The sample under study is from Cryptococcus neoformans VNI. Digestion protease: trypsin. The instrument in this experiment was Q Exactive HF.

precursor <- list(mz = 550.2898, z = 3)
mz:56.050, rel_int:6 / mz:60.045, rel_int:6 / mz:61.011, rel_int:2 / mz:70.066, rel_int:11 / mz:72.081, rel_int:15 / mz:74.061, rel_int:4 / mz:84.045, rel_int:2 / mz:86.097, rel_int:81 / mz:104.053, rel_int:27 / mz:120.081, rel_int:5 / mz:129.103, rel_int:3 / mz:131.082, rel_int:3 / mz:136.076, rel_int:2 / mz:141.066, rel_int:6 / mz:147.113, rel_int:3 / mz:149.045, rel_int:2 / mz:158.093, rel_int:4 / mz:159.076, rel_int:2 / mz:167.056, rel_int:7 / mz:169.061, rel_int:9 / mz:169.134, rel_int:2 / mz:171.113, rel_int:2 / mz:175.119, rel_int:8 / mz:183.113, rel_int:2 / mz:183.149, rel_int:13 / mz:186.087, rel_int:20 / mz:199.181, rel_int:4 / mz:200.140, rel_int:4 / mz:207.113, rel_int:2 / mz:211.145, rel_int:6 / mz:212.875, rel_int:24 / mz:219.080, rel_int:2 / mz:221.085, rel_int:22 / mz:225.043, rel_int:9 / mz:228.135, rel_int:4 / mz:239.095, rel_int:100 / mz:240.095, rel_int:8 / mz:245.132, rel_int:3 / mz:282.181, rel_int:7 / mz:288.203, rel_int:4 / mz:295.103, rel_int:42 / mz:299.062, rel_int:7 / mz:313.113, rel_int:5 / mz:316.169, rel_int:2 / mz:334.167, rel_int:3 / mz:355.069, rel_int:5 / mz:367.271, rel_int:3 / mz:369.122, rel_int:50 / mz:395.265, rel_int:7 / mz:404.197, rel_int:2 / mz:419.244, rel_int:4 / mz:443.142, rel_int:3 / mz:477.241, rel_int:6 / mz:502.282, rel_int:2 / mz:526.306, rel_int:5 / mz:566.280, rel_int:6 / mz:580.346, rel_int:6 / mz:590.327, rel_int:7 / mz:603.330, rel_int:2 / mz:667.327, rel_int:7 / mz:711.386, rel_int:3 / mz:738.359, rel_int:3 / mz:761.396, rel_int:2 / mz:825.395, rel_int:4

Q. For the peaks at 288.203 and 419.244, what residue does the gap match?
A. The residue mass of methionine (M) is 131.040, which matches the gap of 131.041.

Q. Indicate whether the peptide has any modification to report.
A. Yes. What should be reported: oxidation on M12.

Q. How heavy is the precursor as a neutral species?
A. With 1.00728 as the proton mass, (m/z − 1.00728) × 3 = 1647.848 Da.

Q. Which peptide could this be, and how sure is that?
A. ANPIALMLSATM[Oxidation]MLR
Probability: 0.95

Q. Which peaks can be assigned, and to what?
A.
S immonium	60.045
P immonium	70.066
T immonium	74.061
L/I immonium	86.097
M immonium	104.053
a2	158.093
b2-NH3	169.061
y1	175.119
b2	186.087
int(PIA)	282.181
y2	288.203
int(ALM)	316.169
y5++	334.167
int(PIAL)	395.265
y7-H2O++	404.197
y3	419.244
y4-CH4SO	502.282
int(PIALM)	526.306
y4	566.280
b6	580.346
y5-CH4SO	603.330
y5	667.327
b7	711.386
y6	738.359
y7-CH4SO	761.396
y7	825.395

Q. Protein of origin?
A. Isocitrate dehydrogenase [NAD] subunit 1, mitochondrial (CNAG_07851, J9VXW3), residues 317 to 331.